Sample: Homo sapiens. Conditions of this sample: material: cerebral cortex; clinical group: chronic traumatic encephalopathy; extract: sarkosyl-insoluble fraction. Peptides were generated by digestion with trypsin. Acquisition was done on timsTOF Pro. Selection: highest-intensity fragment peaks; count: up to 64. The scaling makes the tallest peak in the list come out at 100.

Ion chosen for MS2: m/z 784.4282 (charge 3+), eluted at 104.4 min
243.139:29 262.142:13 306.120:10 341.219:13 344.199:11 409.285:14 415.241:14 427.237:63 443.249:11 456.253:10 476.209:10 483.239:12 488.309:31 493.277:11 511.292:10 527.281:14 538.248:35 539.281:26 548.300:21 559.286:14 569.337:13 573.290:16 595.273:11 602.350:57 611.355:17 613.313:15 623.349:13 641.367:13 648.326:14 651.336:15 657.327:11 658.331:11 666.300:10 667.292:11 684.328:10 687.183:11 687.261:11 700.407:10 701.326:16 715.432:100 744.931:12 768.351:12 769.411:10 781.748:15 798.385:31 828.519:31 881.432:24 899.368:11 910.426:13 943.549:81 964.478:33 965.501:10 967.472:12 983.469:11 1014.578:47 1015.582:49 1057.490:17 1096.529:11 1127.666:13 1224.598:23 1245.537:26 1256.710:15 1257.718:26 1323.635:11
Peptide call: VAQQPDELTLELADILNILDK (prob. 0.99)
Formula: C104H175N25O36 | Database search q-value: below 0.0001 | Cleavage: one end was not made by the enzyme
Fragment assignments:
715.432: y(6)
943.549: y(8)
427.237: b(4)
602.350: y(5)
1015.582: y(9) isotope
1014.578: y(9)
964.478: b(9)-H2O
488.309: y(4)
828.519: y(7)
881.432: b(8)
1224.598: b(11)
1256.710: y(11)
1127.666: y(10)
341.219: int ILN
262.142: y(2)
768.351: b(7)